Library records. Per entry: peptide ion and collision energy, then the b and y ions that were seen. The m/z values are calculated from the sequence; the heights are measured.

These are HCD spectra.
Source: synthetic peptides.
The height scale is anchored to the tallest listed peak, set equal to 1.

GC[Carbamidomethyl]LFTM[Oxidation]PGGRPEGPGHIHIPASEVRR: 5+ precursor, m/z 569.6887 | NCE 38
(175.119 : 0.533) "y1"
(215.648 : 0.152) "y3^2+"
(218.059 : 1.000) "b2"
(323.685 : 0.020) "y5^2+"
(331.143 : 0.147) "b3"
(355.537 : 0.049) "y9^3+"
(393.232 : 0.031) "y10^3+"
(407.730 : 0.561) "y7^2+"
(430.288 : 0.070) "y3"
(438.918 : 0.027) "y11^3+"
(464.272 : 0.193) "y8^2+"
(490.276 : 0.039) "y13^3+"
(509.283 : 0.028) "y14^3+"
(532.802 : 0.267) "y9^2+"
(552.297 : 0.026) "y15^3+"
(589.344 : 0.123) "y10^2+"
(595.776 : 0.048) "b11^2+"
(646.363 : 0.037) "y5"
(655.689 : 0.038) "y18^3+"
(657.873 : 0.040) "y11^2+"
(674.696 : 0.075) "y19^3+"
(707.047 : 0.750) "y20^3+"
(717.400 : 0.043) "y6"
(734.910 : 0.025) "y13^2+"
(756.059 : 0.032) "y21^3+"
(763.421 : 0.073) "y14^2+"
(789.741 : 0.055) "y22^3+"
(814.453 : 0.873) "y7"
(876.459 : 0.052) "y24^3+"
(876.469 : 0.052) "y16^2+"
(927.537 : 0.077) "y8"
(983.030 : 0.023) "y18^2+"
(1064.596 : 0.049) "y9"

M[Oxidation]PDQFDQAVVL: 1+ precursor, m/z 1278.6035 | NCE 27
(245.095 : 0.037) "b2"
(360.122 : 0.046) "b3"
(488.181 : 0.273) "b4"
(529.334 : 0.014) "y5"
(635.249 : 0.321) "b5"
(750.276 : 0.387) "b6"
(878.335 : 0.381) "b7"
(919.488 : 0.035) "y8"
(949.372 : 0.824) "b8"
(1048.440 : 1.000) "b9"
(1131.568 : 0.019) "y10"
(1147.509 : 0.500) "b10"

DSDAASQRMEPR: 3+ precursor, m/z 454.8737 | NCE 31
(175.119 : 0.072) "y1"
(203.066 : 0.192) "b2"
(272.172 : 0.665) "y2"
(318.093 : 0.102) "b3"
(344.682 : 0.014) "y5^2+"
(389.130 : 0.020) "b4"
(401.214 : 0.011) "y3"
(408.711 : 0.031) "y6^2+"
(452.227 : 0.312) "y7^2+"
(487.745 : 0.521) "y8^2+"
(523.264 : 0.839) "y9^2+"
(532.255 : 0.028) "y4"
(580.777 : 1.000) "y10^2+"
(624.294 : 0.096) "y11^2+"

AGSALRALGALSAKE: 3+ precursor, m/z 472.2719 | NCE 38
(129.066 : 0.526) "b2"
(148.060 : 0.160) "y1"
(216.098 : 0.165) "b3"
(217.616 : 0.011) "y4^2+"
(274.158 : 0.041) "y5^2+"
(276.155 : 1.000) "y2"
(278.664 : 0.028) "b6^2+"
(287.135 : 0.046) "b4"
(314.182 : 0.019) "b7^2+"
(347.193 : 0.286) "y3"
(370.724 : 0.023) "b8^2+"
(399.235 : 0.021) "b9^2+"
(400.219 : 0.046) "b5"
(434.225 : 0.549) "y4"
(508.298 : 0.040) "y10^2+"
(547.309 : 0.179) "y5"
(556.320 : 0.213) "b6"
(564.840 : 0.081) "y11^2+"
(600.359 : 0.095) "y12^2+"
(618.346 : 0.040) "y6"
(627.357 : 0.138) "b7"
(643.875 : 0.079) "y13^2+"
(672.386 : 0.111) "y14^2+"
(675.367 : 0.166) "y7"
(740.441 : 0.269) "b8"
(788.451 : 0.014) "y8"
(797.463 : 0.331) "b9"
(859.488 : 0.018) "y9"
(868.500 : 0.147) "b10"
(981.584 : 0.034) "b11"
(1015.589 : 0.014) "y10"
(1068.616 : 0.165) "b12"

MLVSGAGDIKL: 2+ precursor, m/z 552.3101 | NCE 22
(132.102 : 0.028) "y1"
(245.132 : 0.775) "b2"
(260.197 : 0.083) "y2"
(344.200 : 0.266) "b3"
(373.281 : 0.068) "y3"
(430.248 : 0.122) "y9^2+"
(431.232 : 0.091) "b4"
(486.763 : 0.059) "b10^2+"
(488.254 : 0.015) "b5"
(545.329 : 0.075) "y5"
(559.291 : 0.045) "b6"
(616.366 : 0.044) "y6"
(673.388 : 0.224) "y7"
(731.339 : 0.068) "b8"
(760.420 : 0.729) "y8"
(844.423 : 0.106) "b9"
(859.488 : 1.000) "y9"
(972.572 : 0.143) "y10"

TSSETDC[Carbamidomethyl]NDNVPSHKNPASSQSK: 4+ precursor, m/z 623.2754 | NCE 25
(189.087 : 0.347) "b2"
(276.119 : 0.013) "b3"
(352.682 : 0.041) "y7^2+"
(405.162 : 0.042) "b4"
(409.704 : 0.009) "y8^2+"
(423.218 : 0.116) "y12^3+"
(449.235 : 0.012) "y4"
(456.241 : 0.010) "y13^3+"
(473.751 : 0.011) "y9^2+"
(494.255 : 0.017) "y14^3+"
(506.209 : 0.028) "b5"
(536.267 : 0.080) "y5"
(542.281 : 0.025) "y10^2+"
(570.612 : 0.027) "y16^3+"
(585.797 : 0.027) "y11^2+"
(596.248 : 0.023) "b16^3+"
(607.305 : 0.011) "y6"
(621.236 : 0.030) "b6"
(623.955 : 0.150) "y17^3+"
(634.323 : 1.000) "y12^2+"
(652.278 : 0.013) "b18^3+"
(662.297 : 0.114) "y18^3+"
(683.857 : 0.076) "y13^2+"
(695.980 : 0.292) "y19^3+"
(704.357 : 0.058) "y7"
(738.994 : 0.135) "y20^3+"
(740.879 : 0.128) "y14^2+"
(768.005 : 0.667) "y21^3+"
(797.016 : 0.099) "y22^3+"
(798.392 : 0.084) "y15^2+"
(818.400 : 0.027) "y8"
(855.414 : 0.052) "y16^2+"
(935.429 : 0.033) "y17^2+"
(992.943 : 0.024) "y18^2+"
(1010.337 : 0.024) "b9"
(1043.466 : 0.042) "y19^2+"
(1124.380 : 0.048) "b10"

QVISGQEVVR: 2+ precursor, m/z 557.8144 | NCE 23
(175.119 : 0.165) "y1"
(228.134 : 0.652) "b2"
(274.187 : 0.154) "y2"
(315.682 : 0.015) "y5^2+"
(341.218 : 0.203) "b3"
(344.193 : 0.007) "y6^2+"
(373.256 : 0.106) "y3"
(387.709 : 0.231) "y7^2+"
(428.250 : 0.052) "b4"
(444.251 : 0.497) "y8^2+"
(485.272 : 0.029) "b5"
(493.785 : 0.021) "y9^2+"
(502.298 : 0.208) "y4"
(613.330 : 0.014) "b6"
(630.357 : 0.106) "y5"
(687.378 : 0.475) "y6"
(742.373 : 0.008) "b7"
(774.410 : 1.000) "y7"
(841.441 : 0.006) "b8"
(887.495 : 0.803) "y8"
(940.510 : 0.010) "b9"
(986.563 : 0.029) "y9"

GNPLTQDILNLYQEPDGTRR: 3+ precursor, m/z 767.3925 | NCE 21
(172.072 : 0.238) "b2"
(175.119 : 0.016) "y1"
(245.148 : 0.039) "y4^2+"
(269.124 : 0.159) "b3"
(351.188 : 0.039) "y6^2+"
(382.208 : 0.201) "b4"
(415.709 : 0.014) "y7^2+"
(479.739 : 0.014) "y8^2+"
(483.256 : 0.126) "b5"
(489.289 : 0.018) "y4"
(561.270 : 0.031) "y9^2+"
(611.315 : 0.020) "b6"
(617.812 : 0.016) "y10^2+"
(674.834 : 0.126) "y11^2+"
(726.342 : 0.014) "b7"
(731.376 : 0.168) "y12^2+"
(787.918 : 0.121) "y13^2+"
(839.426 : 0.020) "b8"
(845.431 : 0.301) "y14^2+"
(909.461 : 0.510) "y15^2+"
(952.510 : 0.022) "b9"
(959.984 : 1.000) "y16^2+"
(1016.527 : 0.137) "y17^2+"
(1065.053 : 0.568) "y18^2+"
(1066.553 : 0.120) "b10"

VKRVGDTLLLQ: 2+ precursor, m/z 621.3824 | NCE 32
(147.076 : 1.000) "y1"
(260.160 : 0.614) "y2"
(373.245 : 0.025) "y3"
(378.722 : 0.034) "b7^2+"
(384.272 : 0.064) "b3"
(435.264 : 0.426) "b8^2+"
(483.340 : 0.010) "b4"
(491.806 : 0.593) "b9^2+"
(540.362 : 0.014) "b5"
(548.348 : 0.142) "b10^2+"
(571.848 : 0.009) "y10^2+"
(655.389 : 0.237) "b6"
(756.436 : 0.085) "b7"
(869.520 : 0.485) "b8"
(982.604 : 0.866) "b9"
(1014.594 : 0.032) "y9"
(1095.688 : 0.316) "b10"

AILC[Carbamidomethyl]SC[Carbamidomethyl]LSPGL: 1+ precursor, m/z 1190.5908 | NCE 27
(286.176 : 0.479) "y3"
(298.213 : 0.086) "b3"
(373.208 : 0.354) "y4"
(458.243 : 0.337) "b4"
(545.275 : 0.488) "b5"
(646.323 : 0.186) "y6"
(705.306 : 0.712) "b6"
(733.355 : 0.098) "y7"
(818.390 : 0.546) "b7"
(905.422 : 1.000) "b8"
(1002.475 : 0.175) "b9"
(1006.470 : 0.096) "y9"
(1059.496 : 0.283) "b10"

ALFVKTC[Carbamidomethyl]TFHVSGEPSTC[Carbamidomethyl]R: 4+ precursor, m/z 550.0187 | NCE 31
(175.119 : 0.237) "y1"
(185.128 : 0.540) "b2"
(310.645 : 0.999) "y5^2+"
(332.197 : 0.281) "b3"
(335.150 : 0.081) "y2"
(436.197 : 1.000) "y3"
(523.229 : 0.792) "y4"
(589.603 : 0.117) "y15^3+"
(603.310 : 0.145) "b10^2+"
(620.282 : 0.734) "y5"
(652.845 : 0.105) "b11^2+"
(671.649 : 0.371) "y17^3+"
(789.393 : 0.704) "b14^2+"
(819.854 : 0.337) "y14^2+"
(883.901 : 0.285) "y15^2+"
(893.378 : 0.319) "y8"
(992.447 : 0.243) "y9"

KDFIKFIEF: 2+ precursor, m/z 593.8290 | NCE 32
(166.086 : 1.000) "y1"
(244.129 : 0.497) "b2"
(295.129 : 0.314) "y2"
(391.198 : 0.311) "b3"
(408.213 : 0.098) "y3"
(446.768 : 0.151) "b7^2+"
(504.282 : 0.739) "b4"
(511.289 : 0.278) "b8^2+"
(555.281 : 0.075) "y4"
(632.377 : 0.472) "b5"
(683.376 : 0.556) "y5"
(779.445 : 0.525) "b6"
(796.460 : 0.254) "y6"
(892.529 : 0.619) "b7"
(943.529 : 0.379) "y7"
(1021.572 : 0.317) "b8"
(1058.556 : 0.353) "y8"

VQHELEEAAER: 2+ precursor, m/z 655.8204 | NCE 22
(228.134 : 0.107) "b2"
(365.193 : 0.089) "b3"
(375.199 : 0.038) "y3"
(494.236 : 0.084) "b4"
(542.257 : 1.000) "y9^2+"
(606.286 : 0.051) "y10^2+"
(607.320 : 0.061) "b5"
(704.321 : 0.071) "y6"
(817.405 : 0.144) "y7"
(946.448 : 0.151) "y8"
(1083.506 : 0.237) "y9"

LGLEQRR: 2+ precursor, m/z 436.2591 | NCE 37
(171.113 : 0.231) "b2"
(175.119 : 1.000) "y1"
(284.197 : 0.048) "b3"
(294.664 : 0.038) "y4^2+"
(351.206 : 0.122) "y5^2+"
(379.717 : 0.323) "y6^2+"
(459.279 : 0.038) "y3"
(588.321 : 0.032) "y4"
(697.399 : 0.047) "b6"
(758.427 : 0.108) "y6"